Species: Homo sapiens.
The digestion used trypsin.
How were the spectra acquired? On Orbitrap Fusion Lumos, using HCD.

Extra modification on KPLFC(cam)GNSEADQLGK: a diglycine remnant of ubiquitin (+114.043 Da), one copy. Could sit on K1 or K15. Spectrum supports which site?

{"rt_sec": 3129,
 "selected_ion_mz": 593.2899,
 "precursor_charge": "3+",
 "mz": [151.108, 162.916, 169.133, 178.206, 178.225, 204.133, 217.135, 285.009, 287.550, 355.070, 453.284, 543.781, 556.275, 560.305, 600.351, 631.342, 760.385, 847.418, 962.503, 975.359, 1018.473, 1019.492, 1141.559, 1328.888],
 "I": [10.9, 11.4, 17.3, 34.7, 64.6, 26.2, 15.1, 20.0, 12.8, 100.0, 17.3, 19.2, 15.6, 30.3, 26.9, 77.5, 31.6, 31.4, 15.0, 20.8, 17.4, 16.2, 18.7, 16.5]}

Take y6 at 631.342, b5 at 760.385 and y8 at 847.418: this evidence fits K1 and not K15. Site assignment: K1 (K(gg)PLFC(cam)GNSEADQLGK).

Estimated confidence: secure
What each peak is:
y2 204.133
b3 453.284
y5 560.305
b4 600.351
y6 631.342
b5 760.385
y8 847.418
b8 1018.473